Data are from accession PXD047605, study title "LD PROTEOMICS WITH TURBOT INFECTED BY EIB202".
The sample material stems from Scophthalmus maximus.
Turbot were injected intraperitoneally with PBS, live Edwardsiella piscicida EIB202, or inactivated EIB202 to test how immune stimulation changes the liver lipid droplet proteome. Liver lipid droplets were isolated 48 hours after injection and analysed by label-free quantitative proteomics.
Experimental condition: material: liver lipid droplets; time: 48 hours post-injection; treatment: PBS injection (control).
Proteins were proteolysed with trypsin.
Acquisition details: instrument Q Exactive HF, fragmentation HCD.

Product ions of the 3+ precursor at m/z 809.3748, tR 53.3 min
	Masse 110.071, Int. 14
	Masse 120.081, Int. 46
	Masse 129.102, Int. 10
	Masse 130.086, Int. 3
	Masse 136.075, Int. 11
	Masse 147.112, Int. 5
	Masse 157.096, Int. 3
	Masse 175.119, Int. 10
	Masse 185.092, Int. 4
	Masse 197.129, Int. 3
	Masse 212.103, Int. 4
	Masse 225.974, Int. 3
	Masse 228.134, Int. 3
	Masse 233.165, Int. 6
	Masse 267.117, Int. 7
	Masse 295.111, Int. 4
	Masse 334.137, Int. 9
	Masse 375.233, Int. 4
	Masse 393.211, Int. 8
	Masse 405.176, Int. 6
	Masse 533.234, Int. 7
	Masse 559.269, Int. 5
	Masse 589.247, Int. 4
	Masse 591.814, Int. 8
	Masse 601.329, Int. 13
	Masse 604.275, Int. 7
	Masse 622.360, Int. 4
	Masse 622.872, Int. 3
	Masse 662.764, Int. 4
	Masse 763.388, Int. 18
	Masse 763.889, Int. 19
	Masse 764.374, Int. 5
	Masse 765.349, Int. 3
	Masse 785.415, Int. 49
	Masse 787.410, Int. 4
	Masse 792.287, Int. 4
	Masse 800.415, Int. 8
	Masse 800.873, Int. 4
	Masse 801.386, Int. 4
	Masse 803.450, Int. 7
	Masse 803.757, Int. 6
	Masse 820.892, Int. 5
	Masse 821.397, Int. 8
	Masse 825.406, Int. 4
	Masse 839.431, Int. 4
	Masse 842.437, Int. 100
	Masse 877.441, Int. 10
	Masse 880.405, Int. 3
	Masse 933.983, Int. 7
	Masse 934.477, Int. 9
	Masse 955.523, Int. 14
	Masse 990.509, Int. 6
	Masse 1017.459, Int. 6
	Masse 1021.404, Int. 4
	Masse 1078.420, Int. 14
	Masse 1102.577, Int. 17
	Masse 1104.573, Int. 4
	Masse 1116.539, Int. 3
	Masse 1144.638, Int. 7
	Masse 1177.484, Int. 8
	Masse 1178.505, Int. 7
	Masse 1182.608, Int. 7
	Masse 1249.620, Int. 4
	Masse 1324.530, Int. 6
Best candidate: ADFAQAC[+57.0215]ADAGVM[+15.9949]FIGPSPETVR
Confidence: 99%
Modified residues: carbamidomethylation on C7 and oxidation on M13; Chemical formula: C104H160N28O35S2; Calculated mass: 2425.1042 Da; Precursor mass error: -0.7 ppm; Intensity explained: 59%; Cleavages seen: 14 of 22; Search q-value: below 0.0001; Precursor neutral mass: 2425.103 Da; Order not fixed by the main ion series: A1-F3, C7-A10, P17-S18, P19-E20, T21-V22
Marked peaks:
imm F	120.081
int(GV-CO)	129.102
int(GV)	157.096
y1	175.119
int(PS)	185.092
int(AGV)	228.134
int(M[+15.9949]F-CO)	267.117
int(M[+15.9949]F)	295.111
b3	334.137
y3	375.233
y7++	393.211
b4	405.176
b5	533.234
y5	601.329
b6	604.275
y7	785.415
y8-NH3	825.406
y8	842.437
y9	955.523
b10	1021.404
b11	1078.420
y10	1102.577
b12	1177.484
y11	1249.620
b13	1324.530